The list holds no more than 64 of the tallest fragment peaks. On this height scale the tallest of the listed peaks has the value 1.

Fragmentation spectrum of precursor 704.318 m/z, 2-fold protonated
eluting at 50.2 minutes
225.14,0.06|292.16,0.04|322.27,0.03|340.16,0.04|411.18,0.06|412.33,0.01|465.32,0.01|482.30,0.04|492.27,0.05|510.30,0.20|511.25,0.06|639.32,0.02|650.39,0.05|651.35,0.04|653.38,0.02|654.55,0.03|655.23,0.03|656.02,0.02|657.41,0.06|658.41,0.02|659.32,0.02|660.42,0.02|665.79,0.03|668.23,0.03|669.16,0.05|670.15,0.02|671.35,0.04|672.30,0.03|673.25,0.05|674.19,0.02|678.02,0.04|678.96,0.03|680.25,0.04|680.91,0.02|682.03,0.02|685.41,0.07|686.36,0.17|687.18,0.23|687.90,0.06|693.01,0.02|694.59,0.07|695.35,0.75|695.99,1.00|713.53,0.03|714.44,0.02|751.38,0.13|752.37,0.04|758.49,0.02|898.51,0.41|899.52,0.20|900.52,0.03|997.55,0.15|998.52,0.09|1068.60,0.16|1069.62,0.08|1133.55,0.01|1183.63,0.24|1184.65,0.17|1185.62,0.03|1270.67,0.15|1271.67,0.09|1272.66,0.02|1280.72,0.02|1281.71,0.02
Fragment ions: {"y5": 650.39, "y6 +T": 751.38, "y7 +F": 898.51, "y8 +V": 997.55, "y9 +A": 1068.60, "y10 +D": 1183.63, "y11 +S": 1270.67, "b2 +HS": 225.14, "b3 +D": 340.16, "b4 +A": 411.18, "b5 +V": 510.30, "b6 +F": 657.41, "b7 +T": 758.49, "b3-H2O": 322.27, "b5-H2O": 492.27, "b10-NH3": 1133.55, "a5": 482.30, "prec-H2O^2": 695.35, "b4 M+1": 412.33, "b5 M+1": 511.25, "b6 M+1": 658.41, "y6 M+1": 752.37, "y7 M+1": 899.52, "y8 M+1": 998.52, "y9 M+1": 1069.62, "y10 M+1": 1184.65, "y11 M+1": 1271.67}
Best hit: HSDAVFTDNYT(-h2o)R
Confidence: 55%
Could also be: HSDAVFT(-h2o)DNYTR [20%]; HSDAVFTD(-h2o)NYTR [10%]
The site of the modification is ambiguous.
Protein: VIP peptides (VIP, P01282)
Protein positions: 125-136
Measured neutral mass: 1406.621 Da

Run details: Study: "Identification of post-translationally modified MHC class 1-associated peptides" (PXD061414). The sample was prepared from Homo sapiens. The proteins underwent trypsin digestion. The measurements were made on Orbitrap Fusion. Expect fragment mass errors of up to 0.5 m/z.